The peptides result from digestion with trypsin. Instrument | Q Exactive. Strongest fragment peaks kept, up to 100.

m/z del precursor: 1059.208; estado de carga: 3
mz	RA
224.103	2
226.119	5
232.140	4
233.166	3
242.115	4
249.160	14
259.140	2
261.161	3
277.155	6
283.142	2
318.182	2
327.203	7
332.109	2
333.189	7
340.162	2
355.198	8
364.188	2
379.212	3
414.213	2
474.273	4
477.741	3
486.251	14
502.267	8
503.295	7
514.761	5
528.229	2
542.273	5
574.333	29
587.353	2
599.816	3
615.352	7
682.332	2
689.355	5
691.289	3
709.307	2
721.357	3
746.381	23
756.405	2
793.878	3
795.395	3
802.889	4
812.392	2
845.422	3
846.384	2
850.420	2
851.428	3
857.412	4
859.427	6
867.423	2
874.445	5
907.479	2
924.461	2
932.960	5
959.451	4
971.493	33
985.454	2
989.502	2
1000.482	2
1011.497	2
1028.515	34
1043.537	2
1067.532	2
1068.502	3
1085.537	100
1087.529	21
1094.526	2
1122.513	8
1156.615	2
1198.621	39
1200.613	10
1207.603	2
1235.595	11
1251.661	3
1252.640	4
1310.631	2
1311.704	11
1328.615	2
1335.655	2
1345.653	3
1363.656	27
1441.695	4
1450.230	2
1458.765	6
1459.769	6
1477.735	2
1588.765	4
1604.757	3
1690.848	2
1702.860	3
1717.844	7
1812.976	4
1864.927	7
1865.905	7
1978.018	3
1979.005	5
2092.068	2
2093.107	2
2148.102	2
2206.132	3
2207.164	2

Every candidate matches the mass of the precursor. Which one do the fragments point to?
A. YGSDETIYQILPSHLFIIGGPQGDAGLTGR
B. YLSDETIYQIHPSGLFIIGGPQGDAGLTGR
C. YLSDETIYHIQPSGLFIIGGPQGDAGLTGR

YLSDETIYHIQPSGLFIIGGPQGDAGLTGR, candidate C.

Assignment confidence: 99%
Fragment annotation:
* 224.103 = internal PSG-H2O
* 226.119 = internal QP
* 232.140 = y2
* 233.166 = internal LF-CO
* 242.115 = internal PSG
* 249.160 = a2
* 261.161 = internal LF
* 277.155 = b2
* 283.142 = internal GPQ
* 318.182 = internal GLF
* 332.109 = internal SDE
* 333.189 = y3
* 340.162 = internal GGPQ
* 355.198 = internal PSGL
* 364.188 = b3
* 379.212 = internal HIQ
* 414.213 = internal IYH
* 477.741 = y10-NH3^2
* 486.251 = y10^2
* 502.267 = internal PSGLF
* 503.295 = y5
* 514.761 = y11^2
* 542.273 = internal YHIQ
* 574.333 = y6
* 599.816 = y13^2
* 615.352 = internal PSGLFI
* 682.332 = b11^2
* 689.355 = y7
* 691.289 = b6-H2O
* 709.307 = b6
* 746.381 = y8
* 793.878 = b14-H2O^2
* 802.889 = b14^2
* 850.420 = b15-H2O^2
* 857.412 = y9-NH3
* 859.427 = b15^2
* 874.445 = y9
* 932.960 = b16^2
* 971.493 = y10
* 985.454 = b8
* 989.502 = b17^2
* 1011.497 = y11-NH3
* 1028.515 = y11
* 1067.532 = y12-H2O
* 1068.502 = y12-NH3
* 1085.537 = y12
* 1094.526 = a9
* 1122.513 = b9
* 1198.621 = y13
* 1207.603 = a10
* 1235.595 = b10
* 1311.704 = y14
* 1335.655 = a11
* 1345.653 = b11-H2O
* 1363.656 = b11
* 1450.230 = y28^2
* 1458.765 = y15
* 1459.769 = y15 M+1
* 1604.757 = b14
* 1717.844 = b15
* 1812.976 = y19
* 1864.927 = b16
* 1978.018 = b17
* 1979.005 = b17 M+1
* 2148.102 = b19